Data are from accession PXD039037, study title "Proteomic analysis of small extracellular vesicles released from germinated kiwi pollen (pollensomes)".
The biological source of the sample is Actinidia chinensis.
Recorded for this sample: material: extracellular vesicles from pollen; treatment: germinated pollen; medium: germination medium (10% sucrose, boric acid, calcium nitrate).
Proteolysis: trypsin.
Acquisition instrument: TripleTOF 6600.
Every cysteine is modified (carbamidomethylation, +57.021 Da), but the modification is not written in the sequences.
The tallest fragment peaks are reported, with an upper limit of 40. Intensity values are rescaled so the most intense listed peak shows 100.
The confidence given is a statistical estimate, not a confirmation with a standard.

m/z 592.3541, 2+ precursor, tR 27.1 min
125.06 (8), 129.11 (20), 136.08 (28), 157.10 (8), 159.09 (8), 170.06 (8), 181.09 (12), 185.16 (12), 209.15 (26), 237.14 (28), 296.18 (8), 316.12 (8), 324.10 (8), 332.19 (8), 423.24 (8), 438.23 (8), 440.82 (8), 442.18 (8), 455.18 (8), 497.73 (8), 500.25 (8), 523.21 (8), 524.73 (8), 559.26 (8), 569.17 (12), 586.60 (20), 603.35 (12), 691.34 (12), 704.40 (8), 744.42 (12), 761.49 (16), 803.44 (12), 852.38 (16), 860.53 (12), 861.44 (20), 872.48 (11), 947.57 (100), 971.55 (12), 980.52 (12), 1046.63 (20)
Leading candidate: HVSVITVTLSK
P(correct): 90%
Other possibilities: none close
Mods: none
Calculated mass: 1182.6972 Da
Error: -3.0 ppm
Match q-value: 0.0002
From protein: Ribonuclease P protein subunit p25-like protein (CEY00_Acc12239, A0A2R6QYM5)
Precursor neutral mass: 1182.694 Da
Peak annotations:
761.49  y7
860.53  y8
947.57  y9
1046.63  y10
237.14  b2
423.24  b4